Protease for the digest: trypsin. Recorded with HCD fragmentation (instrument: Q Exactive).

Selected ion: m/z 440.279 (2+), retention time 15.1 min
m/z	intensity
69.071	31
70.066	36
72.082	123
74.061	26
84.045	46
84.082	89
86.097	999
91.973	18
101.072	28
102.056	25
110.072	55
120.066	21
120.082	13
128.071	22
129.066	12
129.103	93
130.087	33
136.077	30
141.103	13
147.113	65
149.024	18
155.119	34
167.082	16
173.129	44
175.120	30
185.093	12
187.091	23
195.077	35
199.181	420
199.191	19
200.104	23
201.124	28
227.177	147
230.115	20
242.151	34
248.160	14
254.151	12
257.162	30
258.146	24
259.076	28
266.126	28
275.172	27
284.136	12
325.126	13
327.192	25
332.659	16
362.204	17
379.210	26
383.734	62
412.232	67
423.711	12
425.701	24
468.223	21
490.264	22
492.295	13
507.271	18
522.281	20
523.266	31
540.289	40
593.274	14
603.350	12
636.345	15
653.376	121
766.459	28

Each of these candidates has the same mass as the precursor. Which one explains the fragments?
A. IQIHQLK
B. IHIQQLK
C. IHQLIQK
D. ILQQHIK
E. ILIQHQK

Answer: E (ILIQHQK). The matched b and y ions number 5 for A, 4 for B, 6 for C, 6 for D and 9 for E.

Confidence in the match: 0.99
Assignments: 147.113 y_1; 275.172 y_2; 412.232 y_3; 540.289 y_4; 653.376 y_5; 327.192 y_5^2; 766.459 y_6; 383.734 y_6^2; 227.177 b_2; 129.103 y_1-H2O; 130.087 y_1-NH3; 257.162 y_2-H2O; 258.146 y_2-NH3; 522.281 y_4-H2O; 523.266 y_4-NH3; 636.345 y_5-NH3; 199.181 a_2; 242.151 IQ internal; 266.126 QH internal; 379.210 IQH internal; 492.295 LIQH internal; 507.271 IQHQ internal; 84.045 immonium Q-NH3; 84.082 immonium K-NH3; 86.097 immonium L/I; 101.072 immonium Q; 110.072 immonium H